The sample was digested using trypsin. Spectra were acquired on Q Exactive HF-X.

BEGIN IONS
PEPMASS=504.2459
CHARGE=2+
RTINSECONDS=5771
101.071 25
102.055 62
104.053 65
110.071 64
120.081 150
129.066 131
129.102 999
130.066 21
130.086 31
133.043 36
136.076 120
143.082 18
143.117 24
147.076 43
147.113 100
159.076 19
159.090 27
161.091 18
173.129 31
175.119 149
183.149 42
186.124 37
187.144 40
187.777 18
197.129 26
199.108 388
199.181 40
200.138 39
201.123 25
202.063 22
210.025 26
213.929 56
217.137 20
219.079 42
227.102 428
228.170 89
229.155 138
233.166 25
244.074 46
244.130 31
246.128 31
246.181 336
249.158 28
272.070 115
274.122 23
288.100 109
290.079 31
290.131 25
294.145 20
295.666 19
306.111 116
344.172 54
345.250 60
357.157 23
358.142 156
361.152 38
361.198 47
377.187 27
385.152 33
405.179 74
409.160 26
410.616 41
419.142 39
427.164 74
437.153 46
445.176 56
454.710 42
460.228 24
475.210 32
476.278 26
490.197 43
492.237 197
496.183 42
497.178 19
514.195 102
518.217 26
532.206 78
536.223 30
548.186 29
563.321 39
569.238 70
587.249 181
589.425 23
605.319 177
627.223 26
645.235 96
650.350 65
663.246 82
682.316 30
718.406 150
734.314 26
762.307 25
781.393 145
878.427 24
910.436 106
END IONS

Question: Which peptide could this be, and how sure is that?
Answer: PEMSSMVKV
Probability: 0.99

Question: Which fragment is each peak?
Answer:
- y2, 246.181
- y3, 345.250
- y5, 563.321
- y6, 650.350
- y7, 781.393
- y8, 910.436
- b2, 227.102
- b3, 358.142
- b4, 445.176
- b5, 532.206
- b6, 663.246
- b7, 762.307
- y2-H2O, 228.170
- y2-NH3, 229.155
- b4-H2O, 427.164
- b5-H2O, 514.195
- b6-H2O, 645.235
- a2, 199.108
- internal MSS-H2O, 288.100
- internal MSS, 306.111
- internal SSMV, 405.179
- internal MSSM, 437.153
- immonium E, 102.055
- immonium M, 104.053

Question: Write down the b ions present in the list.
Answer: b2, b3, b4, b5, b6 and b7.

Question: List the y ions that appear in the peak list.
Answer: y2, y3, y5, y6, y7 and y8.